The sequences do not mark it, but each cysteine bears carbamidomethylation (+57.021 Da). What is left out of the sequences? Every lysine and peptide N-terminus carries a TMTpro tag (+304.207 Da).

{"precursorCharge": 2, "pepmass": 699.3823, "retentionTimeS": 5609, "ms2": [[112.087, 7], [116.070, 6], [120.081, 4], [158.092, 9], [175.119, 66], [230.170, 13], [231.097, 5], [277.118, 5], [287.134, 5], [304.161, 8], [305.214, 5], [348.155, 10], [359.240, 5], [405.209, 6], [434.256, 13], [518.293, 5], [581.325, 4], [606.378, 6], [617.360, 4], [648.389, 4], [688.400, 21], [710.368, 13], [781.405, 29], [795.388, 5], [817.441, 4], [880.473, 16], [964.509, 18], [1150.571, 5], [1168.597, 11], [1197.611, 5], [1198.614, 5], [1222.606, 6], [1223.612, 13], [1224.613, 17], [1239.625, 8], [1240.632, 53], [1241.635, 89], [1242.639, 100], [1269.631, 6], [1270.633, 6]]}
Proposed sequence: EFEAVLTER
Est. probability: 99%
Runners-up: n/a
Modifications: only the fixed ones | Precursor mass error: -1.6 ppm | Intensity explained: 40% | Backbone bonds with an ion: 8 of 8 | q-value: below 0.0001 | Organism: Homo sapiens | Residues whose order the peaks leave open: none
Assignments:
  175.12 y1+
  304.16 y2+
  405.21 y3+
  518.29 y4+
  617.36 y5+
  688.40 y6+
  817.44 y7+
  964.51 y8+
  434.26 b1+
  581.33 b2+
  710.37 b3+
  781.41 b4+
  880.47 b5+
  158.09 y1-NH3+
  287.13 y2-NH3+
  348.16 FEA internal
  112.09 imm R-NH3
  120.08 imm F
  305.21 intact tag

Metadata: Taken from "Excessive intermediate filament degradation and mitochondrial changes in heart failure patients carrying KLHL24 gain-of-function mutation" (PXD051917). The material is from Homo sapiens. Peptides were produced with trypsin as the protease. Fragmentation was carried out by HCD, with Orbitrap Exploris 480 as the instrument.